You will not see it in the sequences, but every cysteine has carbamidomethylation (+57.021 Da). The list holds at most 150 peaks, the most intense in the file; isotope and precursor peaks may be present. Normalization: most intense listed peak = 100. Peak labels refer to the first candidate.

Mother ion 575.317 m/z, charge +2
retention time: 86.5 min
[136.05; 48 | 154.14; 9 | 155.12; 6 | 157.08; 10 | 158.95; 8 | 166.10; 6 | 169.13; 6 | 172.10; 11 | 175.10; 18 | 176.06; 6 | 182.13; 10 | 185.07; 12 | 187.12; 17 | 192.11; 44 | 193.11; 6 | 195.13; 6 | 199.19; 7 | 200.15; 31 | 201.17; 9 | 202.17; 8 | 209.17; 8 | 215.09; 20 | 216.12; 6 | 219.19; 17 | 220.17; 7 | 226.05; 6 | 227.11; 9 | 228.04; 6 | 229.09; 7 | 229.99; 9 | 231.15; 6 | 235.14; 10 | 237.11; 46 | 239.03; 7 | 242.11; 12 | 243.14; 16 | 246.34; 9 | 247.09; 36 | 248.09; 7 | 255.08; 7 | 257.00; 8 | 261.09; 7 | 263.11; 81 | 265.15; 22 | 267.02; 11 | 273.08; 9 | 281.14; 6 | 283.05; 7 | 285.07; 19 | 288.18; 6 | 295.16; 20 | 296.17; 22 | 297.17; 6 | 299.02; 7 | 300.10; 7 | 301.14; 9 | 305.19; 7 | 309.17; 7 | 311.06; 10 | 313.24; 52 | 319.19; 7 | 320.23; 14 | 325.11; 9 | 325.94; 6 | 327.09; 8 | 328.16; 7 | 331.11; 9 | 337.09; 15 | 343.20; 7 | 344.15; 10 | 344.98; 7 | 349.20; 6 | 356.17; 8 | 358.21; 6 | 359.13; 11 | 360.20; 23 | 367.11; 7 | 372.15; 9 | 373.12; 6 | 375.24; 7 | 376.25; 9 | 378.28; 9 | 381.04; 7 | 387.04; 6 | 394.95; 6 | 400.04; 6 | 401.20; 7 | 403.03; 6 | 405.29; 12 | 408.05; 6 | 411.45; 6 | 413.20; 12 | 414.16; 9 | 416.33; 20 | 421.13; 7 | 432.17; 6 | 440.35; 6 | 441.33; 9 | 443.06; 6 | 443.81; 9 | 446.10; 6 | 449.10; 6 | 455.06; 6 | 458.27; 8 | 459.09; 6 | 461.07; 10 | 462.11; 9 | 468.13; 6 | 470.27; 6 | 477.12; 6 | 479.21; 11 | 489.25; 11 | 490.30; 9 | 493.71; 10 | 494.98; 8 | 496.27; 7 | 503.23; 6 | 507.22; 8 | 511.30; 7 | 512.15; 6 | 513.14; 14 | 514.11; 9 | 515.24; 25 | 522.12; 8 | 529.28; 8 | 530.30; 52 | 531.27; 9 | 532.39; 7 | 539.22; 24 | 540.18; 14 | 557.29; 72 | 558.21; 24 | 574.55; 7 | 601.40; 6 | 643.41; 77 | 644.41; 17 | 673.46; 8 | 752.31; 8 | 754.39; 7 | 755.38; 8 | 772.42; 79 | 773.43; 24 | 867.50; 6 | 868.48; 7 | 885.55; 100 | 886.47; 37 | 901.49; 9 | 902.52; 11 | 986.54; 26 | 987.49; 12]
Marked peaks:
- 175.10: y1+ +R
- 359.13: y3+ +LA
- 416.33: y4+ +G
- 530.30: y5+ +N
- 643.41: y6+ +I
- 772.42: y7+ +E
- 885.55: y8+ +L
- 986.54: y9+ +T
- 265.15: b2+ +YT
- 378.28: b3+ +L
- 507.22: b4+ +E
- 157.08: y1-H2O+
- 755.38: y7-NH3+
- 867.50: y8-H2O+
- 868.48: y8-NH3+
- 247.09: b2-H2O+
- 360.20: b3-H2O+
- 489.25: b4-H2O+
- 237.11: a2+
- 531.27: y5+ isotope
- 644.41: y6+ isotope
- 886.47: y8+ isotope
- 987.49: y9+ isotope
Candidate: YTLEINGLAR
ID confidence: 99%
Modified residues: none
Formula: C51H84N14O16
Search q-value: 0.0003
Stretches of unproven order: L8-A9

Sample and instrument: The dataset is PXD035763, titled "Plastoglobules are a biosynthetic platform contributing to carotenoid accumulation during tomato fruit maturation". The biological material was derived from Solanum lycopersicum. Sample details: strain: Micro-Tom; material: fruit plastoglobules. Digestion: trypsin. Recorded on Orbitrap Exploris 480. Fragment tolerance: 0.5 m/z.